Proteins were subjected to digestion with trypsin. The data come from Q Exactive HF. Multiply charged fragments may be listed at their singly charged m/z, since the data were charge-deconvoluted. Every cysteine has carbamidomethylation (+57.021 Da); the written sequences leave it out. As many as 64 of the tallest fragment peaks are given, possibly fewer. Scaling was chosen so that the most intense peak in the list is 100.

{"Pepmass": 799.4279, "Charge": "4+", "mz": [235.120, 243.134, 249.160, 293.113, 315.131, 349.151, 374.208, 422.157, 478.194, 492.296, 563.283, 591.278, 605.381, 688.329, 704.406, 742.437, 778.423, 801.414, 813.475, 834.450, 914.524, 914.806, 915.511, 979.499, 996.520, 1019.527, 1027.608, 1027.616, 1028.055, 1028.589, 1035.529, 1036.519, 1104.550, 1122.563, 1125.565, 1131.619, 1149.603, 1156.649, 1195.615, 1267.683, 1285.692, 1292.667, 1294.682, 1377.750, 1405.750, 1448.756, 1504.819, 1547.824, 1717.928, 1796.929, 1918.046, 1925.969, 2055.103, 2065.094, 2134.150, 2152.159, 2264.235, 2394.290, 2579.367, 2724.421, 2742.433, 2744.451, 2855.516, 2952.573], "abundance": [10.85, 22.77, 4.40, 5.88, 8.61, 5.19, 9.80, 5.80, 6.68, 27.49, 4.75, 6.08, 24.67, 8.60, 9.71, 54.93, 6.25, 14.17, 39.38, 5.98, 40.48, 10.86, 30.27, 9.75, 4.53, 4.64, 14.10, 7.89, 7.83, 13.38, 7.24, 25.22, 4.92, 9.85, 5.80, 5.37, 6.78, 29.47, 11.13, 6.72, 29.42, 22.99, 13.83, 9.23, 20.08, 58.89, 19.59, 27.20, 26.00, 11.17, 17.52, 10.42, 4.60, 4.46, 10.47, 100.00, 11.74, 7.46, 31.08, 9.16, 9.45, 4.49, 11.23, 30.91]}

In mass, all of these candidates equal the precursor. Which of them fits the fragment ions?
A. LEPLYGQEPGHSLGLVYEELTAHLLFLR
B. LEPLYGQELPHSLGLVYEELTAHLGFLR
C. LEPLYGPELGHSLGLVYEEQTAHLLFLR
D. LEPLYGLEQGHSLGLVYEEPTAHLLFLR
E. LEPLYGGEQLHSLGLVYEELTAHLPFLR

Option B, LEPLYGQELPHSLGLVYEELTAHLGFLR. Matched b and y ions per candidate: 10 for A, 22 for B, 6 for C, 7 for D and 6 for E.

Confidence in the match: almost certain
Peak assignments:
m/z 2152.159: y_19
m/z 1448.756: y_12
m/z 742.437: y_6
m/z 914.524: y_8
m/z 813.475: y_7
m/z 2579.367: y_23
m/z 2952.573: y_26
m/z 1156.649: y_10
m/z 1285.692: y_11
m/z 492.296: y_4
m/z 1547.824: y_13
m/z 1717.928: y_15
m/z 605.381: y_5
m/z 243.134: b_2
m/z 1918.046: y_17
m/z 801.414: b_7
m/z 1027.608: y_9
m/z 2855.516: y_25
m/z 235.120: internal PH
m/z 2134.150: y_19-H2O
m/z 374.208: internal PLY
m/z 2742.433: y_24
m/z 2724.421: y_24-H2O
m/z 315.131: internal GQE
m/z 688.329: internal PLYGQE
m/z 1028.055: y_18++
m/z 2394.290: y_21
m/z 1267.683: y_11-H2O
m/z 478.194: internal YGQE
m/z 293.113: internal YE
m/z 422.157: internal YEE
m/z 349.151: internal YGQ
m/z 2055.103: y_18